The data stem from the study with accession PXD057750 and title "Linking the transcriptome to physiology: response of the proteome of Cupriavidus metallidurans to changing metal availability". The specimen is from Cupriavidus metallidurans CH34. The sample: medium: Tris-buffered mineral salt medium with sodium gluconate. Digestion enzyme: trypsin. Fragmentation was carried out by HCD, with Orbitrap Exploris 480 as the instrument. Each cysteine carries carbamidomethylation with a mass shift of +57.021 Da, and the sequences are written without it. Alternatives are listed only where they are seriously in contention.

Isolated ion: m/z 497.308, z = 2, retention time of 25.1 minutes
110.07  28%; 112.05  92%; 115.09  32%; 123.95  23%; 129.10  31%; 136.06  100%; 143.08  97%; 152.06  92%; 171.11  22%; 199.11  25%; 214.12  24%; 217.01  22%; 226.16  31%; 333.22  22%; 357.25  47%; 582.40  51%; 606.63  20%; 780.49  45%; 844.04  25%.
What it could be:
* AAAPTPKPLK | fairly confident, 85%
Molecular formula: C46H80N12O12
Calculated mass: 992.6019 Da
Backbone bonds with an ion: 4 of 9
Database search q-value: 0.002
From protein: Histone-like DNA-binding protein (Rmet_4742, Q1LE22)
Protein positions: 121-130
Observed mass: 992.601 Da
Peptide ends: one end was not made by the enzyme
Stretches of unproven order: P4-T5, P6-K7, P8-K10
Peak assignments: 357.25 y3, 582.40 y5, 143.08 b2, 214.12 b3, 129.10 y1-H2O, 333.22 y6-H2O++, 115.09 a2